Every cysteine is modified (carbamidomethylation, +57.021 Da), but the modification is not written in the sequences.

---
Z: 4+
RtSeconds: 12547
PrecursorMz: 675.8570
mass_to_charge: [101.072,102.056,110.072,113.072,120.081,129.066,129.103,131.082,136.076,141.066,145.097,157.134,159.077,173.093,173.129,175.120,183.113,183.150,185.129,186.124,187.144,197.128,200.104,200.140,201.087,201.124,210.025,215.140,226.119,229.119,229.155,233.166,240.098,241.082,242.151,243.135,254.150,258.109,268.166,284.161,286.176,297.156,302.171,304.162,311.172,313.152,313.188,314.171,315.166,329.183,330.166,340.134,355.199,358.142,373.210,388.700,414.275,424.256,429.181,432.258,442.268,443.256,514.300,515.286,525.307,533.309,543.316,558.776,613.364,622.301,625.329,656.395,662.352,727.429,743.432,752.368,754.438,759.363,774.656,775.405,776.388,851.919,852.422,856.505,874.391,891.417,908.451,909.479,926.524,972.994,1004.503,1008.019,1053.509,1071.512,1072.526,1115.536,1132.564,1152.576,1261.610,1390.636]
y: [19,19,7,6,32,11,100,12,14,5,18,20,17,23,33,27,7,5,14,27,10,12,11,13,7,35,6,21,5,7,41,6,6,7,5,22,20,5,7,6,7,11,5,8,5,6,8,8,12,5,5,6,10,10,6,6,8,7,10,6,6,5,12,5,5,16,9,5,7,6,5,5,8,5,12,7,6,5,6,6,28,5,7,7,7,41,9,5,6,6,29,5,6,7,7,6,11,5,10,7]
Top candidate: ASITALEAKIAQLEEQLDNETKER
Estimated probability: 99%
Modifications: none | Molecular formula: C114H194N32O43 | Theoretical neutral mass: 2699.3978 Da | Error: +0.4 ppm | Share of listed intensity explained: 36% | Species: Homo sapiens | Stretches of unproven order: A1-S2, I3-T4, A5-E7, A8-K9, A11-Q12
Annotation:
101.072,immonium Q
102.056,immonium E
131.082,a2
141.066,b2-H2O
159.077,b2
175.120,y1
254.150,b3-H2O
268.166,internal ITA-H2O
284.161,internal SIT-H2O
286.176,internal ITA
302.171,internal SIT
304.162,y2
311.172,internal EAK-H2O
313.188,internal IAQ
314.171,internal ALE
329.183,internal EAK
355.199,b4-H2O
373.210,b4
388.700,y6 2+
432.258,y3
442.268,internal LEAK
443.256,b9 2+
533.309,y4
622.301,y10-H2O 2+
662.352,y5
752.368,y12 2+
759.363,y6-NH3
776.388,y6
851.919,y14 2+
852.422,y14 2+ M+1
874.391,y7-NH3
891.417,y7
908.451,y15 2+
1004.503,y8
1008.019,y17 2+
1115.536,y9-NH3
1132.564,y9
1261.610,y10
1390.636,y11

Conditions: In terms of species, the sample is from Homo sapiens. Protein cleavage by trypsin. The technique used to fragment the peptides was HCD.